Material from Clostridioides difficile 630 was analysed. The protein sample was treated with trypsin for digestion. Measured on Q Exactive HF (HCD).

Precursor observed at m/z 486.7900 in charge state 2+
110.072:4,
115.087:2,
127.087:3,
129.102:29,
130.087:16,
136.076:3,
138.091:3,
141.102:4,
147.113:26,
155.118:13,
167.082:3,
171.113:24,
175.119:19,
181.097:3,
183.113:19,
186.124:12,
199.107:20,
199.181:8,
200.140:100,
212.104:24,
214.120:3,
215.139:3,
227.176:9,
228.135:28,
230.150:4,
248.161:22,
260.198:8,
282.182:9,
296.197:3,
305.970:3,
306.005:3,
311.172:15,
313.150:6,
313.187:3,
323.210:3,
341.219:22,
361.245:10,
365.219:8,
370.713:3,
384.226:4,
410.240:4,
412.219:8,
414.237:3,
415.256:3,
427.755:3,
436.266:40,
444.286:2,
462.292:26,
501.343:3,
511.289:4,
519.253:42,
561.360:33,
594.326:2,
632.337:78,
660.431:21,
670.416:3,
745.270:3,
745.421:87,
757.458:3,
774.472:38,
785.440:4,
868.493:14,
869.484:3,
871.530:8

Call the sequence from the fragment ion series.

A neutral mass of 971.565 Da follows from the precursor at m/z 486.7900 with charge 2+.

y-ion series, C-terminus onward, starting at 19.018 (water plus a proton):
y1 147.113: +128.095 = K
y2 248.161: +101.048 = T
y3 361.245: +113.084 = L/I
y4 462.292: +101.047 = T
y5 561.360: +99.068 = V
y6 660.431: +99.071 = V
y7 774.472: +114.041 = N
y8 871.530: +97.058 = P
Intact peptide (MH+) less the final y ion: 101.04 = T

From a start of one proton (1.007), the b ions read from the N-terminal end:
b2 199.107: +198.100 = possibly P + T
b3 313.150: +114.043 = N
b4 412.219: +99.069 = V
b5 511.289: +99.070 = V

The peptide TPNVVTLTK is the match, with a theoretical mass of 971.565 Da. These steps cannot tell L from I.

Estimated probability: 99%
What each peak is:
129.102: y(1)-H2O
130.087: y(1)-NH3
147.113: y(1)
171.113: a(2)
181.097: b(2)-H2O
199.107: b(2)
230.150: y(2)-H2O
248.161: y(2)
311.172: int. PNV
313.150: b(3)
313.187: int. NVV
361.245: y(3)
384.226: a(4)
410.240: int. PNVV
412.219: b(4)
414.237: int. NVVT
415.256: int. VTLT
427.755: y(8)-NH3++
436.266: y(8)++
444.286: y(4)-H2O
462.292: y(4)
511.289: b(5)
561.360: y(5)
594.326: b(6)-H2O
660.431: y(6)
774.472: y(7)
871.530: y(8)
Further peaks fit a co-eluting peptide: NLLLSQER/2 at m/z 486.78, with y(1) 175.119, b(2) 228.135, b(3) 341.219, y(4) 519.253, y(5) 632.337, y(6) 745.421